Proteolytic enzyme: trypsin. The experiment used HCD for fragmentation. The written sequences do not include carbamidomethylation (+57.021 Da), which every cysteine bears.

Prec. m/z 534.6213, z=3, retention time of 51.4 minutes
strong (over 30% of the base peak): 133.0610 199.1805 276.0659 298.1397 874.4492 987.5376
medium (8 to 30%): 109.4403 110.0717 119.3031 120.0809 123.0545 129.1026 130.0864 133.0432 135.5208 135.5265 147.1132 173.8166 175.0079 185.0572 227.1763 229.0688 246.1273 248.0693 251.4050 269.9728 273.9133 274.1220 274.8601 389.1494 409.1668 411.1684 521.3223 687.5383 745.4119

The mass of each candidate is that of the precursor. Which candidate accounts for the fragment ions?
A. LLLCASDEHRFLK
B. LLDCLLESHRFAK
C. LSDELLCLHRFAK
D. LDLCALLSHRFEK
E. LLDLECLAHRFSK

B

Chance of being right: 0.99
Explained peaks: imm. H at 110.0717; imm. F at 120.0809; y1-H2O at 129.1026; y1-NH3 at 130.0864; imm. C(cam) at 133.0432; y1 at 147.1132; a2 at 199.1805; b2 at 227.1763; int CL-CO at 246.1273; int DC-CO at 248.0693; int CL at 274.1220; int DC at 276.0659; int LDC at 389.1494; y4 at 521.3223; y6 at 745.4119; y7 at 874.4492; y8 at 987.5376